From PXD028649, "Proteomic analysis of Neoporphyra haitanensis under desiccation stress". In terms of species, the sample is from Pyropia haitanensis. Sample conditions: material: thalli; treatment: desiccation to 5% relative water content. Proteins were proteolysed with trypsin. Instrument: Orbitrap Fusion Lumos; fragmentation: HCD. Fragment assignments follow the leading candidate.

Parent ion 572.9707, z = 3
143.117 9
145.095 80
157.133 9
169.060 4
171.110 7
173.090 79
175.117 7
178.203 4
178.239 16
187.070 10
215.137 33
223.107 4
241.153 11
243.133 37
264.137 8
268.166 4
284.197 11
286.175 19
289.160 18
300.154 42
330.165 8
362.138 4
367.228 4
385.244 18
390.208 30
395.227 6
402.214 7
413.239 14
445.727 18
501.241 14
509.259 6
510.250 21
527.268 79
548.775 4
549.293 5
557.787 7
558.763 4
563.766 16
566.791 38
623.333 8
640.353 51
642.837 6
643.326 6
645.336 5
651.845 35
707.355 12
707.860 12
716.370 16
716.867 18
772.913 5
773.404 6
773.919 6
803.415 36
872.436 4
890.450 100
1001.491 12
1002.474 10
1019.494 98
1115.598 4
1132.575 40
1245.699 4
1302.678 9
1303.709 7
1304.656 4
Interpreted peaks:
- 175.117: y1 +R
- 289.160: y3 +GG
- 390.208: y4 +T
- 527.268: y5 +H
- 264.137: y5++
- 640.353: y6 +I
- 803.415: y7 +Y
- 402.214: y7++
- 890.450: y8 +S
- 445.727: y8++
- 1019.494: y9 +E
- 510.250: y9++
- 1132.575: y10 +L
- 566.791: y10++
- 623.333: y11++ +L
- 1302.678: y12 +G
- 651.845: y12++
- 716.370: y13++ +E
- 772.913: y14++ +L
- 173.090: b2 +TA
- 286.175: b3 +L
- 509.259: y5-H2O
- 872.436: y8-H2O
- 1001.491: y9-H2O
- 1002.474: y9-NH3
- 501.241: y9-H2O++
- 557.787: y10-H2O++
- 642.837: y12-H2O++
- 643.326: y12-NH3++
- 707.355: y13-H2O++
- 707.860: y13-NH3++
- 268.166: b3-H2O
- 145.095: a2
- 169.060: int(EG-H2O)
- 187.070: int(EG)
- 215.137: int(LE-CO)
- 243.133: int(LE)
- 284.197: int(GLL)
- 300.154: int(LEG)
- 330.165: int(LES)
- 413.239: int(LEGL)
- 716.867: y13++ iso1
Call: TALEGLLESYIHTGGR, probability 80%; alternatively TAIEGLLESYIHTGGR, probability 20%
These differ only by I and L, which have the same mass.